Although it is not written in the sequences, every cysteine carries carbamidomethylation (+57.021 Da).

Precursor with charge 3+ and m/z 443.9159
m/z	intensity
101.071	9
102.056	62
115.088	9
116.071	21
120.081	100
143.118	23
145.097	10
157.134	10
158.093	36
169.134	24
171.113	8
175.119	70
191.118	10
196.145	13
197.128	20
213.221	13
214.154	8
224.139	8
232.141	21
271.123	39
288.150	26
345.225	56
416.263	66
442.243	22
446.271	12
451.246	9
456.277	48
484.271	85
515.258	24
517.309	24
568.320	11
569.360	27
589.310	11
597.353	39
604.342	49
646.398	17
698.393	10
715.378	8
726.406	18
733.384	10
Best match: MRPVIESTAGIR (confidence 0.99)
Molecular formula: C56H100N18O17S
Theoretical neutral mass: 1328.7235 Da
Mass error: +1.8 ppm
Share of listed intensity explained: 66%
What each peak is: imm(E) = 102.056 | int. GI-CO = 143.118 | y1-NH3 = 158.093 | int. PV-CO = 169.134 | int. GI = 171.113 | y1 = 175.119 | int. PV = 197.128 | b2-NH3 = 271.123 | b2 = 288.150 | y3 = 345.225 | y4 = 416.263 | a4 = 456.277 | b4 = 484.271 | y5 = 517.309 | a5 = 569.360 | b5 = 597.353 | y6 = 604.342 | y7-H2O = 715.378 | y7 = 733.384

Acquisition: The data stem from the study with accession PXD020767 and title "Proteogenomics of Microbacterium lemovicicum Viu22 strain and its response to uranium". Species of origin: Microbacterium sp. LEw-1055. Sample conditions: strain: Viu22. Protease used: trypsin. The experiment used Q Exactive HF as its mass spectrometer.